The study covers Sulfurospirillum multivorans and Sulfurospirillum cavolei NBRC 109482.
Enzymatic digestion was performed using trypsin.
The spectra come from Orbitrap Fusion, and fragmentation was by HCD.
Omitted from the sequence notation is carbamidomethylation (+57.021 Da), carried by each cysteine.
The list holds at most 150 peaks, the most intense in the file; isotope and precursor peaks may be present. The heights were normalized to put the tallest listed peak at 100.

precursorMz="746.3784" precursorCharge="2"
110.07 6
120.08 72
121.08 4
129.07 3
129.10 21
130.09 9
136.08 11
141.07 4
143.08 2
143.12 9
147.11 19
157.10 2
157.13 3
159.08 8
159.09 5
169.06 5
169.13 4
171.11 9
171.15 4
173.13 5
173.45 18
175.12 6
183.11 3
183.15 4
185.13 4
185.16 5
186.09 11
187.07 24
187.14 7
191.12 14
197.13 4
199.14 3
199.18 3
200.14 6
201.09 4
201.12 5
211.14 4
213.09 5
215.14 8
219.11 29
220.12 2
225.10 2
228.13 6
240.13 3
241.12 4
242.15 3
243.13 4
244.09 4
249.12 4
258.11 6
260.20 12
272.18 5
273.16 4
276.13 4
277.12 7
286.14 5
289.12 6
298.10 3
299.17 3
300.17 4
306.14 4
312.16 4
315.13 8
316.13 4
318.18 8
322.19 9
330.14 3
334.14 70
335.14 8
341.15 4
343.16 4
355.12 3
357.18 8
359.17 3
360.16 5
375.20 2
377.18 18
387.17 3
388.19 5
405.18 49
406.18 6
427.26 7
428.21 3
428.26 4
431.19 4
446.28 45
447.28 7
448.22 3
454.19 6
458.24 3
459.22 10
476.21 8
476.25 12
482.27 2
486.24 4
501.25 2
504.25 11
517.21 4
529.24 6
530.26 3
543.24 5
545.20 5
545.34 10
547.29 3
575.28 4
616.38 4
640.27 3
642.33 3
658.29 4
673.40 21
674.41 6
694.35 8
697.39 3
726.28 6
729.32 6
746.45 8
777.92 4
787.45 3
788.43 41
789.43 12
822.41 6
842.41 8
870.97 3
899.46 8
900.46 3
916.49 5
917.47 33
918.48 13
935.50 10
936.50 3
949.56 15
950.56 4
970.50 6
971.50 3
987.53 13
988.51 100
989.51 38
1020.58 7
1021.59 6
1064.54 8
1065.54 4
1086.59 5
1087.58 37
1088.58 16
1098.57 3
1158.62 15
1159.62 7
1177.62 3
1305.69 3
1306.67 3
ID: GQEIELQGSIDFR
Estimated confidence: 99%
Chemical formula: C64H102N18O23 | Calculated monoisotopic mass: 1490.7365 Da | Share of listed intensity explained: 12% | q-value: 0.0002 | Source protein: Thioredoxin reductase (SMUL_1623, A0AA86ANX5) | Protein positions: 60-72 | Organism: Sulfurospirillum multivorans | Order taken from the database: G1-Q2, G8-D11
Assignments: y1 +R at 175.12, y2 +F at 322.19, y6 at 694.35, y7 +Q at 822.41, y8 +L at 935.50, y9 +E at 1064.54, y10 +I at 1177.62, y11 +E at 1306.67, b2 +GQ at 186.09, b3 +E at 315.13, b4 +I at 428.21, b2-17 at 169.06, b3-17 at 298.10, imm(F) at 120.08, imm(F) 13C at 121.08, y8 13C at 936.50, y9 13C at 1065.54